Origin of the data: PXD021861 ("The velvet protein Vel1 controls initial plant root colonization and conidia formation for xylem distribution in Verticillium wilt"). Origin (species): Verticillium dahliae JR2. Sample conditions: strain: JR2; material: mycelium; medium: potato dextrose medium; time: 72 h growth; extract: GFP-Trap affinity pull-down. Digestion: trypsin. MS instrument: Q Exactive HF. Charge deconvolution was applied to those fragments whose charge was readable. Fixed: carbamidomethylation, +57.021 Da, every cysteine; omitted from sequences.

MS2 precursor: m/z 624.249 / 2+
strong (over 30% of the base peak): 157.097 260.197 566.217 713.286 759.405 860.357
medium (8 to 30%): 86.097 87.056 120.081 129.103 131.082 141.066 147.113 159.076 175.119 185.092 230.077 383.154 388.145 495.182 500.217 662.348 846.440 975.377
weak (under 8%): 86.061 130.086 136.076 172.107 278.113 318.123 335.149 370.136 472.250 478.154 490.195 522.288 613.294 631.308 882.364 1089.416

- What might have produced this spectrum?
  #1 GTNDFFACCR (0.99)

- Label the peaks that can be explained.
  - 87.056: imm N
- 120.081: imm F
- 131.082: a2
- 141.066: b2-H2O
- 159.076: b2
- 175.119: y1
- 230.077: ND internal
- 318.123: y2-NH3
- 335.149: y2
- 370.136: b4-H2O
- 388.145: b4
- 478.154: y3-NH3
- 495.182: y3
- 566.217: y4
- 713.286: y5
- 860.357: y6
- 975.377: y7
- 1089.416: y8

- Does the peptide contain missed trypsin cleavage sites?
  No.

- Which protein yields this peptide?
  Uroporphyrinogen decarboxylase (BJF96_g4855, A0A2J8EHZ5), residues 45 to 54.

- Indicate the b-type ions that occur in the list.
  b2 and b4.